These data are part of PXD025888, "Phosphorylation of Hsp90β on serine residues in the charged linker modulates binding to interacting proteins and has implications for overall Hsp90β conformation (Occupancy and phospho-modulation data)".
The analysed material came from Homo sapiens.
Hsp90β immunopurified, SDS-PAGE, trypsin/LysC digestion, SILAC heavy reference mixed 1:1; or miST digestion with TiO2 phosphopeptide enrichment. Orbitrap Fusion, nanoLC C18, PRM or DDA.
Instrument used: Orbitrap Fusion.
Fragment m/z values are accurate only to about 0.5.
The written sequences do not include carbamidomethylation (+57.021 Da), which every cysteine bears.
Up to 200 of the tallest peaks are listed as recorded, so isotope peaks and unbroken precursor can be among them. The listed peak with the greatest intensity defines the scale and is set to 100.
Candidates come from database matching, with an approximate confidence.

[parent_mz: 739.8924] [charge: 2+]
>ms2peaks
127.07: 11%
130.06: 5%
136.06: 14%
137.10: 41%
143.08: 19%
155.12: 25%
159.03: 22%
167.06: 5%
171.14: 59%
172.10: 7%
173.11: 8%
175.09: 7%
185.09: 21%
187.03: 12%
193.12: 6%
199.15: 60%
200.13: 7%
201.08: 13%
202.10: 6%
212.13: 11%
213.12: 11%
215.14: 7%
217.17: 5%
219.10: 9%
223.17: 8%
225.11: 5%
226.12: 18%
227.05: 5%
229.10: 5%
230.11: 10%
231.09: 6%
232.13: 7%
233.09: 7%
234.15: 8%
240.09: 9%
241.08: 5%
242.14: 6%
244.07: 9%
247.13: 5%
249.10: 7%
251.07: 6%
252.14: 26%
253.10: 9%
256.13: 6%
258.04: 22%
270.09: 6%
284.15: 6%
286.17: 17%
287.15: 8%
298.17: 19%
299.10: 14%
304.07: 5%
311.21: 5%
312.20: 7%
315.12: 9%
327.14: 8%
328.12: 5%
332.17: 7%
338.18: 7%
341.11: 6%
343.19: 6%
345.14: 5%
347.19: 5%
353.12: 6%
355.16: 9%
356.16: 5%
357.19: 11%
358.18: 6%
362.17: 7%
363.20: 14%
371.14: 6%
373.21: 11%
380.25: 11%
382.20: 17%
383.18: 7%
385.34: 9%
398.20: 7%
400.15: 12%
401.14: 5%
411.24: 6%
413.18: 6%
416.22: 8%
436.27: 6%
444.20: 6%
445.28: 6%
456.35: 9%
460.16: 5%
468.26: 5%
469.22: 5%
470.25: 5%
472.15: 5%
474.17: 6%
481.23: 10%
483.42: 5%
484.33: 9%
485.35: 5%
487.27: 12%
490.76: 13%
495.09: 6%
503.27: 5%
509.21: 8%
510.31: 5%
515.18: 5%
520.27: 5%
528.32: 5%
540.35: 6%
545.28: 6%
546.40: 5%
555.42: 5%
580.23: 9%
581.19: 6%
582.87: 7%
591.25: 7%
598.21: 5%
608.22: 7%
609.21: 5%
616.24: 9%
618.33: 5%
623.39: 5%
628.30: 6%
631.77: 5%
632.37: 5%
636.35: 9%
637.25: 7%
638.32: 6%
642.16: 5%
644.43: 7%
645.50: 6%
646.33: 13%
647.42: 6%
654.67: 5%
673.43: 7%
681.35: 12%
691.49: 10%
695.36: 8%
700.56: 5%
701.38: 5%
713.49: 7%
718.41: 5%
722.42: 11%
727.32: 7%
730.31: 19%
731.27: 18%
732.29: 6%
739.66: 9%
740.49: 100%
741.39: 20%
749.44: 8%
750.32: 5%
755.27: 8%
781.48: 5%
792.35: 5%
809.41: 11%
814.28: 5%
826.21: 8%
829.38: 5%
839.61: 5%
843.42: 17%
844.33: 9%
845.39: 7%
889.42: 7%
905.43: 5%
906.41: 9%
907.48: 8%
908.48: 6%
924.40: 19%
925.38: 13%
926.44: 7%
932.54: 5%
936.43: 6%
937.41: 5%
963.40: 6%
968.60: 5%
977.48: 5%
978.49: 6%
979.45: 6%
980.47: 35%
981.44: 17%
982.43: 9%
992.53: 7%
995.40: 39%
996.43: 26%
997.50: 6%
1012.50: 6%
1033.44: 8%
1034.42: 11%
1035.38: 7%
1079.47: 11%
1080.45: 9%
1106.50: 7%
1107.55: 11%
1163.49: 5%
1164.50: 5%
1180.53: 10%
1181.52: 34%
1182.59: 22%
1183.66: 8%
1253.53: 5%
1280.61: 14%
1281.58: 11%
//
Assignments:
ion	m/z
b2	199.15
a2	171.14
y1-H2O	137.10
y9	995.40
y10	1181.52
y2	252.14
y9 M+1	996.43
y1	155.12
imm(W)	159.03
y10 M+1	1182.59
b3	298.17
y8	924.40
y11	1280.61
y3-NH3	363.20
y8 M+1	925.38
y6	681.35
y11 M+1	1281.58
y7	809.41
y3	380.25
b4	484.33
y5	580.23
y4	509.21
y2-H2O	234.15
y3-H2O	362.17
Plausible peptides:
#1 VVVWADQTAEQPK[Label:13C(6)15N(2)] 99%
Modifications: a heavy SILAC label on K13
Elemental formula: C60[13C]6H103N15[15N]2O21
Mass error: +3.1 ppm
Share of listed intensity explained: 26%
From protein: Kinesin-like protein KIF18A (KIF18A, Q8NI77)
Protein positions: 613-625
Taxon: Homo sapiens
Precursor neutral mass: 1477.770 Da
Order not fixed by the main ion series: none